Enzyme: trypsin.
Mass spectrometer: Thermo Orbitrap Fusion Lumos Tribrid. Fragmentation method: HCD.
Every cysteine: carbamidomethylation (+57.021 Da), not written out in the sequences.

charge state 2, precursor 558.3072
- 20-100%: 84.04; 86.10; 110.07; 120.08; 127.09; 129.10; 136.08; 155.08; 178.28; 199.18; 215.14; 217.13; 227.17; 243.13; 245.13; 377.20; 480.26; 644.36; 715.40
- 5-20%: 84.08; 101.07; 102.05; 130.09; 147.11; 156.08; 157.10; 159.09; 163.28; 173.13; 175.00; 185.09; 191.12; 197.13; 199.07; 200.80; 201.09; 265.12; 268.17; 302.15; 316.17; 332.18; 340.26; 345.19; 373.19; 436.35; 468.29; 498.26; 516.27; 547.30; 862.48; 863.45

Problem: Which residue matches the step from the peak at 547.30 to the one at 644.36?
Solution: It works out to 97.06, which fits proline (P) (residue mass 97.05).

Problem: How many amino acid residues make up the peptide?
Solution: 11 amino acid residues.

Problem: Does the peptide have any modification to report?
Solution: No, nothing to report.

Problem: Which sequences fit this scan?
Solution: VGPFAPGITEK
How sure: 0.99

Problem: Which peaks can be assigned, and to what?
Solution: y6 644.36, Imm-L/I 86.10, y7 715.40, Imm-F 120.08, Imm-E-H2O 84.04, y3 377.20, a2 129.10, y9++ 480.26, int GPF 302.15, int PFA 316.17, int GPFA 373.19, y1 147.11, int PGITE 498.26, Imm-E 102.05, y5 547.30, Imm-K-NH3 84.08, int PGI 268.17, b2 157.10, y1-NH3 130.09

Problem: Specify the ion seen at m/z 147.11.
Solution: The ion y1 gives the peak at m/z 147.11; it corresponds to the last residue (K), charge 1+.

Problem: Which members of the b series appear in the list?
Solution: b2.